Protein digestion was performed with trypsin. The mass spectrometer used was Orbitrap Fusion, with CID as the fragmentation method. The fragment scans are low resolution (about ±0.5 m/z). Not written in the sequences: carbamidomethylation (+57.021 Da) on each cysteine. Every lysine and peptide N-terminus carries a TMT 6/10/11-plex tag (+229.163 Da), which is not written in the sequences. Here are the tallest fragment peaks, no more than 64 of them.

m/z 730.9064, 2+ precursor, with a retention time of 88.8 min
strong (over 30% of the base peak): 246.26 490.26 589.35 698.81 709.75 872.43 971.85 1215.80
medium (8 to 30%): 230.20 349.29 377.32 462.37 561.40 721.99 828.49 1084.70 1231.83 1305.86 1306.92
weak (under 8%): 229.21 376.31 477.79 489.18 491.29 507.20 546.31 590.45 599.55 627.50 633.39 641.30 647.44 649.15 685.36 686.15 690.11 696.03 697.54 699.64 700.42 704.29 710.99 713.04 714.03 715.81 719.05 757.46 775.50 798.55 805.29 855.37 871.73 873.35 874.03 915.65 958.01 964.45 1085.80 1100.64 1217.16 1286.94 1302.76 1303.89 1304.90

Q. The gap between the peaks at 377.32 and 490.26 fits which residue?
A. The residue mass of leucine or isoleucine (L/I) is 113.08, which matches the gap of 112.94.

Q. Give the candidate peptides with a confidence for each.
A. FIVPAASGQDAR (confident, 99%)

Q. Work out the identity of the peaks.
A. y2-NH3 at 229.21; y2 at 246.26; a1 at 349.29; b1 at 377.32; a2 at 462.37; y4 at 489.18; b2 at 490.26; b2 isotope at 491.29; y5 at 546.31; a3 at 561.40; b3 at 589.35; b3 isotope at 590.45; y6 at 633.39; y7 at 704.29; precursor-H2O++ at 721.99; y8 at 775.50; b6 at 828.49; y9-NH3 at 855.37; y9 at 872.43; y9 isotope at 873.35; b7 at 915.65; y10 at 971.85; y11 at 1084.70; y11 isotope at 1085.80; b9 at 1100.64; b10 at 1215.80